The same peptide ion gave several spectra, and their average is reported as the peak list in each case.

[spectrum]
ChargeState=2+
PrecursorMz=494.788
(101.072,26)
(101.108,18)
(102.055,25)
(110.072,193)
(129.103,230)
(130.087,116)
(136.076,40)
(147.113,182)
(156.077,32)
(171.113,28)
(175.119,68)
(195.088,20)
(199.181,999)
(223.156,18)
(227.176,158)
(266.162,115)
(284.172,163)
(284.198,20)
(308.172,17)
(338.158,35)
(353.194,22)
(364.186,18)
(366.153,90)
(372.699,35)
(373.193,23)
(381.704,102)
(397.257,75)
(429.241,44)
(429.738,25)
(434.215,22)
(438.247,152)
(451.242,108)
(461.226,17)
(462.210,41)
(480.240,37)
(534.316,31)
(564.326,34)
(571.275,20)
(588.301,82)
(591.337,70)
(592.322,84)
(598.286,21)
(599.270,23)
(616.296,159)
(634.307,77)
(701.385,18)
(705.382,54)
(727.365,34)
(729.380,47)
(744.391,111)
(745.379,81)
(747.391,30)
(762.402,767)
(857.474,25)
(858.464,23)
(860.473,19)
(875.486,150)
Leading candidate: IIGNGHLHK (99%)
Modified residues: none; Theoretical neutral mass: 987.5614 Da; Share of listed intensity explained: 75%; Cleavages seen: 8 of 8; From protein: Isoleucine--tRNA ligase (ileS, P00956); Species: Escherichia coli; Order not shown by the fragments: none
Ion assignments: immonium K = 101.108, immonium H = 110.072, y1-H2O = 129.103, y1-NH3 = 130.087, y1 = 147.113, int. IG = 171.113, int. GH = 195.088, a2 = 199.181, b2 = 227.176, y2-H2O = 266.162, y2 = 284.172, b3 = 284.198, int. GHL = 308.172, int. GNGH = 366.153, y7-NH3^2 = 373.193, y7^2 = 381.704, y3 = 397.257, y8-NH3^2 = 429.738, y8^2 = 438.247, y4 = 534.316, a6 = 564.326, y5 = 591.337, b6 = 592.322, y7-NH3 = 745.379, y7 = 762.402, y8-NH3 = 858.464, y8 = 875.486

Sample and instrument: Source species: Escherichia coli. The experiment used HCD for fragmentation.